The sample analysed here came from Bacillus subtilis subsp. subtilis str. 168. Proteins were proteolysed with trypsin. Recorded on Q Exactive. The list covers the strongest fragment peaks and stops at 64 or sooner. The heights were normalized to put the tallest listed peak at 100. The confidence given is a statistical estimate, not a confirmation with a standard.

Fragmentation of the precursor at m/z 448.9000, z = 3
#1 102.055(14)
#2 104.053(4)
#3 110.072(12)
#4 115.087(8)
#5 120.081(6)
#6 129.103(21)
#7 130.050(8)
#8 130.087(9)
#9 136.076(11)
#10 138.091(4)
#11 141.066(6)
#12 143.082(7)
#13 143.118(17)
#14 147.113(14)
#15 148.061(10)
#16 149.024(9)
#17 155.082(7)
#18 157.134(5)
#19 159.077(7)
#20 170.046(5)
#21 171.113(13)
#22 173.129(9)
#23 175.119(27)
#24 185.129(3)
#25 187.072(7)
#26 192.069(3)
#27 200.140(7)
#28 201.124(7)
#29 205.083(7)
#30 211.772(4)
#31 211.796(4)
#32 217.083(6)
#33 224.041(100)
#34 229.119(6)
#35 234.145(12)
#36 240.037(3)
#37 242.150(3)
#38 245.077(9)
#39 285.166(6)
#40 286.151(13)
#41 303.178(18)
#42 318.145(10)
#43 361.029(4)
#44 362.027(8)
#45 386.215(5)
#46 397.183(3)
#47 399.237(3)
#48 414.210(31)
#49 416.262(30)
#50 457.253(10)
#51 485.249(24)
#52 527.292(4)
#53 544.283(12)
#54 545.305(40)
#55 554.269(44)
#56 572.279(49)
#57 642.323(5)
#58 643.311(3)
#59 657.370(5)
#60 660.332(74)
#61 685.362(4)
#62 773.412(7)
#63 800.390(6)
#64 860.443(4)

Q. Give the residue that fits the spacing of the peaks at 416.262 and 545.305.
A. The distance between the peaks is 129.043, which fits the residue mass of glutamate (E), 129.043.

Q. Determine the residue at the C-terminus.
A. The residue is arginine (R).

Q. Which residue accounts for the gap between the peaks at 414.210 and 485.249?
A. The observed gap, 71.039, agrees with the residue mass of alanine (A), 71.037.

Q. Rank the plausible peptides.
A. RAGEASLDELQR
Chance of being right: 0.99
Runners-up: none close

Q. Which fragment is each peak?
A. 102.055 = Imm-E; 141.066 = int(AS-H2O); 159.077 = int(AS); 173.129 = int(SL-CO); 175.119 = y1; 187.072 = int(GE); 201.124 = int(SL); 217.083 = int(DE-CO); 229.119 = int(LD); 242.150 = int(LQ); 245.077 = int(DE); 285.166 = b3; 286.151 = y2-NH3; 303.178 = y2; 386.215 = a4; 397.183 = b4-NH3; 399.237 = y3-NH3; 414.210 = b4; 416.262 = y3; 457.253 = a5; 485.249 = b5; 527.292 = y4-H2O; 544.283 = a6; 545.305 = y4; 554.269 = b6-H2O; 572.279 = b6; 642.323 = y5-H2O; 643.311 = y5-NH3; 657.370 = a7; 660.332 = y5; 685.362 = b7; 773.412 = y6; 800.390 = b8; 860.443 = y7

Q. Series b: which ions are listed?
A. b3, b4, b5, b6, b7 and b8.

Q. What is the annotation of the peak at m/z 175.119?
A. m/z 175.119 is y1: the last residue (R), charge 1+.